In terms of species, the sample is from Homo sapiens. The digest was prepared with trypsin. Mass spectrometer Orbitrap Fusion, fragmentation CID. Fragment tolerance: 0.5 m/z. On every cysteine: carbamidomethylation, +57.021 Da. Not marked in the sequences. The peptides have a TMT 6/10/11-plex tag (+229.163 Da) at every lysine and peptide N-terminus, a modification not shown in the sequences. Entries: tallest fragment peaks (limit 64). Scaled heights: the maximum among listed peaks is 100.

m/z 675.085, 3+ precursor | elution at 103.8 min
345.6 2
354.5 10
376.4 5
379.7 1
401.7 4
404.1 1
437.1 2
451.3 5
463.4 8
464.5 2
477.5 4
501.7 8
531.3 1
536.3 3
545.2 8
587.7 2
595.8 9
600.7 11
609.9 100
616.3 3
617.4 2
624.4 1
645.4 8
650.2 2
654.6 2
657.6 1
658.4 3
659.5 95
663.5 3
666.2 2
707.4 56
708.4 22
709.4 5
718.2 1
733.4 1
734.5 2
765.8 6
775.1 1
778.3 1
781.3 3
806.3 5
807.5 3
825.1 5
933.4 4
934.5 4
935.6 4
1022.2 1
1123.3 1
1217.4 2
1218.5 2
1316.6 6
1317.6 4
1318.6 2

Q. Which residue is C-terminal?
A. Lysine, symbol K.

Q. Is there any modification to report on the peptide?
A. No.

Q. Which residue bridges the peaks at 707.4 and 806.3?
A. That is a gap of 98.9, so it matches valine (V) (residue mass 99.1).

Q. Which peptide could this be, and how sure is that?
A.
1. KITVTSEVPFSK [99%]

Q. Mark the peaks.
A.
ion	m/z
y4 2+	354.5
y1	376.4
y2	463.4
y2 isotope	464.5
b7-H2O 2+ or b7-NH3 2+	600.7
y4	707.4
y4 isotope	708.4
b10 2+	781.3
y5	806.3
y5 isotope	807.5
y6	935.6
b8	1316.6
b8 isotope	1317.6

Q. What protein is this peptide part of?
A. Large ribosomal subunit protein eL22 (RPL22, P35268), residues 69 to 80.

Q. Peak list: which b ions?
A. b8 and b10.

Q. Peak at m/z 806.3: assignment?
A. Ion y5 is the peak at m/z 806.3: the last 5 residues (VPFSK), charge 1+.